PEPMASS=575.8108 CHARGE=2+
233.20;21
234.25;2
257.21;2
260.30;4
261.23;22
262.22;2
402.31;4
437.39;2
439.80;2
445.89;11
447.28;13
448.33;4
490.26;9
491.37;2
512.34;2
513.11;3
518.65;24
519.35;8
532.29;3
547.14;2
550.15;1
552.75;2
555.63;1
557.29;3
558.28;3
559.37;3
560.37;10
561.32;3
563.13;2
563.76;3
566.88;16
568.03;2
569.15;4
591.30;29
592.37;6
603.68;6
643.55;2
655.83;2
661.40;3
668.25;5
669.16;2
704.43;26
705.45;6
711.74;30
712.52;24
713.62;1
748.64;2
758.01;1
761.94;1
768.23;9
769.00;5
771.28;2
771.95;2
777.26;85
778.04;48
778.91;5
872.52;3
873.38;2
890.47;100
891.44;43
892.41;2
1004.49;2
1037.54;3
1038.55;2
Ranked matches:
  IFWLTDDLK (confidence 0.99)
Mass error: +0.0 ppm
Intensity explained: 46%
Backbone bonds with an ion: 6 of 8
Neutral mass: 1149.607 Da
Order not shown by the fragments: L8-K9
Labelled peaks: {"233.20": "a2", "260.30": "y2", "261.23": "b2", "445.89": "y7++", "447.28": "b3", "448.33": "b3 13C", "490.26": "y4", "491.37": "y4 13C", "519.35": "y8++", "560.37": "b4", "561.32": "b4 13C", "566.88": "prec-H2O++", "591.30": "y5", "592.37": "y5 13C", "661.40": "b5", "704.43": "y6", "705.45": "y6 13C", "872.52": "y7-H2O", "890.47": "y7", "1037.54": "y8", "1038.55": "y8 13C"}

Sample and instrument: The sample under study is from Magallana gigas. Sample conditions: material: gill mitochondria; extract: phosphoprotein-enriched mitochondrial proteins. Peptides were produced with trypsin as the protease. The fragment scans are low resolution (about ±0.5 m/z).